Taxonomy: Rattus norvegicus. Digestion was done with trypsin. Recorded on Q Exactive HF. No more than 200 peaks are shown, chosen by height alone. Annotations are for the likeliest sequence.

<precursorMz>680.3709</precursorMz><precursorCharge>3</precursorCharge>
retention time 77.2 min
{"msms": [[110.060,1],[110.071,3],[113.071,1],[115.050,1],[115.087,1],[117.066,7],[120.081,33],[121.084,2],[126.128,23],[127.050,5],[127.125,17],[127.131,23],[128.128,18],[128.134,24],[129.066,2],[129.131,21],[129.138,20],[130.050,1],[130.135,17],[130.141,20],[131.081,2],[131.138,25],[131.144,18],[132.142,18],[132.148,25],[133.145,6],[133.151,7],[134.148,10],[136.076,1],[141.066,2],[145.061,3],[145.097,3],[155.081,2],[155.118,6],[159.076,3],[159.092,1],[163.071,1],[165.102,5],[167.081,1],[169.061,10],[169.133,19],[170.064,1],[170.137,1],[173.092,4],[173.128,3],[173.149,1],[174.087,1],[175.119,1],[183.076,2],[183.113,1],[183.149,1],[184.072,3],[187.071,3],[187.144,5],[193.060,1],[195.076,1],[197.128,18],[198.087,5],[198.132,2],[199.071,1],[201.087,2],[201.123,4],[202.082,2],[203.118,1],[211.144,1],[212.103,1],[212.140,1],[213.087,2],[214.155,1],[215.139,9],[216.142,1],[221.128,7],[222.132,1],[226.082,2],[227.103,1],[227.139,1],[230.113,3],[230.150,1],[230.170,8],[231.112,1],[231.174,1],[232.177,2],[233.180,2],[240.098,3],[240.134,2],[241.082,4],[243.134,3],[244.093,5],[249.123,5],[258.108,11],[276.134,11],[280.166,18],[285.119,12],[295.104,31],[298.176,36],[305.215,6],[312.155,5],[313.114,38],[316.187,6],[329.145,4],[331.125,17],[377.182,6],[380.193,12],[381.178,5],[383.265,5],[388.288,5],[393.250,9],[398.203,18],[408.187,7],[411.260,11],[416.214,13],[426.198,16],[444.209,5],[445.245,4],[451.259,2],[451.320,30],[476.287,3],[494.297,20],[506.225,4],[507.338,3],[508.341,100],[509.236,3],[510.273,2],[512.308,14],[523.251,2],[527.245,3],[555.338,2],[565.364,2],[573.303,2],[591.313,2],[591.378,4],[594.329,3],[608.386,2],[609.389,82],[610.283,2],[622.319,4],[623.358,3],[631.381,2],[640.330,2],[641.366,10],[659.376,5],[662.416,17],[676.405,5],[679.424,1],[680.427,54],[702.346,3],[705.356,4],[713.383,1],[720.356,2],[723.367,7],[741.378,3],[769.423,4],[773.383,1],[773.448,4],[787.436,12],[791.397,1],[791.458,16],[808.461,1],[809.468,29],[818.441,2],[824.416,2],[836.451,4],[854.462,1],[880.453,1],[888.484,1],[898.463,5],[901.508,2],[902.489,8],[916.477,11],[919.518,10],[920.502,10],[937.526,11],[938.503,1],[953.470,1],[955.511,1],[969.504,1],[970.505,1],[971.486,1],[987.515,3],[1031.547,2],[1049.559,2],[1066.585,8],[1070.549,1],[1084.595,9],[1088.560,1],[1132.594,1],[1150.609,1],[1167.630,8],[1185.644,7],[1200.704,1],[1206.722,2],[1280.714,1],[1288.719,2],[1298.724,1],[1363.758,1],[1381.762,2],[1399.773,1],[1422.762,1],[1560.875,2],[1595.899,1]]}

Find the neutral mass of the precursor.
It comes to 2038.091 Da, via (m/z − 1.00728) × 3.

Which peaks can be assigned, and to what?
  451.320 y1 +K[TMTpro]
  508.341 y2 +G
  609.389 y3 +T
  809.468 y5 +EA
  937.526 y6 +Q
  1084.595 y7 +F
  1185.644 y8 +T
  1298.724 y9 +L
  1399.773 y10 +T
  1595.899 y12 +PV
  187.071 b2 +EG
  244.093 b3 +G
  331.125 b4 +S
  444.209 b5 +I
  640.330 b7 +PV
  741.378 b8 +T
  854.462 b9 +L
  955.511 b10 +T
  591.378 y3-H2O
  662.416 y4-H2O
  791.458 y5-H2O
  919.518 y6-H2O
  920.502 y6-NH3
  1066.585 y7-H2O
  1167.630 y8-H2O
  1280.714 y9-H2O
  1381.762 y10-H2O
  169.061 b2-H2O
  226.082 b3-H2O
  313.114 b4-H2O
  426.198 b5-H2O
  523.251 b6-H2O
  622.319 b7-H2O
  723.367 b8-H2O
  836.451 b9-H2O
  159.076 a2
  416.214 a5
  713.383 a8
  115.050 GG internal
  117.066 GS-CO internal
  127.050 GS-H2O internal
  145.061 GS internal
  145.097 AT-CO internal
  155.081 AT-H2O internal
  169.133 PV-CO internal
  173.092 AT internal
  173.128 SI-CO internal
  183.076 EA-H2O internal
  183.113 SI-H2O internal
  183.149 IP-CO internal
  184.072 GGS-H2O internal
  187.144 TL-CO internal
  197.128 PV internal
  201.087 EA internal
  201.123 SI internal
  202.082 GGS internal
  211.144 IP internal
  212.103 ATG-H2O internal
  215.139 TL internal
  221.128 TF-CO internal
  230.113 ATG internal
  231.112 TF-H2O internal
  240.098 QE-H2O internal
  249.123 TF internal
  258.108 QE internal
  276.134 FQ internal
  280.166 SIP-H2O internal
  298.176 SIP internal
  316.187 TLT internal
  329.145 QEA internal
  377.182 TFQ internal
  411.260 IPVT internal
  506.225 TFQE internal
  512.308 PVTLT internal
  659.376 PVTLTF internal
  120.081 F immonium
  305.215 cleaved tag
  126.128 reporter ion
  127.125 reporter ion
  127.131 reporter ion
  128.128 reporter ion
  128.134 reporter ion
  129.131 reporter ion
  129.138 reporter ion
  130.135 reporter ion
  130.141 reporter ion
  131.138 reporter ion
  131.144 reporter ion
  132.142 reporter ion
  132.148 reporter ion
  133.145 reporter ion
  133.151 reporter ion
  134.148 reporter ion
  121.084 F immonium 13C
  170.064 b2-H2O 13C
  170.137 PV-CO internal 13C
  198.132 PV internal 13C
  216.142 TL internal 13C
  222.132 TF-CO internal 13C

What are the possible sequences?
EGGSIPVTLTFQEATGK[TMTpro]
Estimated confidence: secure